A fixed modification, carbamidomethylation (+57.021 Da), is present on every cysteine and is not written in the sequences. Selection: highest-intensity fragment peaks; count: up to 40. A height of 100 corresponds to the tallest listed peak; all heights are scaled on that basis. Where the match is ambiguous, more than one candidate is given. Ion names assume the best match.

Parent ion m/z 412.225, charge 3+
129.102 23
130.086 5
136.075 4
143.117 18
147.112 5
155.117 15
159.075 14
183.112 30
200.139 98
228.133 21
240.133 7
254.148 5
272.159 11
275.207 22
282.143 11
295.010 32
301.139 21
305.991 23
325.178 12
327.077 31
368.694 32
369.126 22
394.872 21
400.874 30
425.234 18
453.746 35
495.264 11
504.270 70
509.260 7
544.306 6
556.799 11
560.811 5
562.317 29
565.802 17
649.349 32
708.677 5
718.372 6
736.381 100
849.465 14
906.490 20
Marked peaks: 736.381 is y7, 200.139 is a2, 504.270 is y10++, 453.746 is y9++, 368.694 is y7++, 649.349 is y6, 562.317 is y5, 129.102 is y1-H2O, 275.207 is y2, 228.133 is b2, 906.490 is y9, 425.234 is y8++, 849.465 is y8, 159.075 is internal TG, 325.178 is y6++, 272.159 is internal LTG, 495.264 is y10-H2O++, 544.306 is y5-H2O, 718.372 is y7-H2O, 147.112 is y1, 130.086 is y1-NH3, 560.811 is y11++, 254.148 is internal LTG-H2O
Possible sequences: {"NLTGLSSGTEKK": "high", "NLTGLSSGTQ(deam)KK": "very low"}
Modified residues: none
Formula: C51H91N15O20
Theoretical neutral mass: 1233.6565 Da
Matched intensity: 66%
Backbone bonds with an ion: 9 of 11
Precursor neutral mass: 1233.653 Da
Order taken from the database: G8-E10

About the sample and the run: Biological source: Homo sapiens. How were the ions fragmented? By HCD.